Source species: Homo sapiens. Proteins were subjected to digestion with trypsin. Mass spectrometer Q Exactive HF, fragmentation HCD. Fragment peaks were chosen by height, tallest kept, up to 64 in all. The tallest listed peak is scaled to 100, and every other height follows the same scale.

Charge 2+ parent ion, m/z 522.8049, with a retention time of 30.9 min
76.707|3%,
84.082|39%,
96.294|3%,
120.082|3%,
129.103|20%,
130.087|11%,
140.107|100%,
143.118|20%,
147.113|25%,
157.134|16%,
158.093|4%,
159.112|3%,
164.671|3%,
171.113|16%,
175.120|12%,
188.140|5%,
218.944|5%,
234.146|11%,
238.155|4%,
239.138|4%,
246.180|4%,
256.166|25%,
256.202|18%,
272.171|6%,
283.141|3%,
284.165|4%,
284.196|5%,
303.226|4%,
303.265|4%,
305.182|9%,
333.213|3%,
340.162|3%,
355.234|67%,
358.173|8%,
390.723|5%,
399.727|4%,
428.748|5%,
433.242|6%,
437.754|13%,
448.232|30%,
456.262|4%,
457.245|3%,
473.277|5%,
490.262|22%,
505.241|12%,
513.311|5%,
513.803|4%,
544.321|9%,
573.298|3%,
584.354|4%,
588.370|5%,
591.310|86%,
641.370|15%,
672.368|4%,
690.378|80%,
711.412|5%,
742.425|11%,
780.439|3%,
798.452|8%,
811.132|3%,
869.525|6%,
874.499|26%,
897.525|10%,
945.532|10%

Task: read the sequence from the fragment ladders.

Given a precursor m/z of 522.8049 and a charge of 2+, the neutral mass equals 1043.595 Da.

From a start of water plus a proton (19.018), the y ions read from the C-terminal end:
y1 147.113: +128.095 = K
y2 234.146: +87.033 = S
y3 305.182: +71.036 = A
y? 433.242: +128.060 = maybe Q, or A + G; order not shown
y? 490.262: +57.020 = G
y? 591.310: +101.048 = T
y? 690.378: +99.068 = V
y? 874.499: +184.121 = maybe A + L/I; order not shown
y? 945.532: +71.033 = A
Remaining mass between the last y ion and MH+: 99.07 = V

Here is the b series, read from the N-terminus and starting from a proton (1.007):
b2 171.113: +170.106 = maybe A + V, or G + L/I; order not shown
b? 355.234: +184.121 = maybe A + L/I; order not shown

Combined: VA[184.121]VTG[128.060]ASK. These steps give only the mass of each gap.

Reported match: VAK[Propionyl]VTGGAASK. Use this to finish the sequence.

184.121 = K[Propionyl] (calculated 184.121)
128.060 = GA (calculated 128.059)
Calculated mass 1043.598 Da; observed 1043.595 Da.

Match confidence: very likely
Peak assignments:
y1 147.113
y2 234.146
y3 305.182
y5 433.242
y6 490.262
y7 591.310
y8 690.378
y9 874.499
y9(2+) 437.754
y10 945.532
y10(2+) 473.277
b2 171.113
b3 355.234
y1-H2O 129.103
y1-NH3 130.087
y7-H2O 573.298
y8-H2O 672.368
y9-H2O(2+) 428.748
a2 143.118
p-H2O(2+) 513.803
AK[Propionyl] internal 256.166
K[Propionyl]V-CO internal 256.202
K[Propionyl]V internal 284.196
Imm-K-NH3 84.082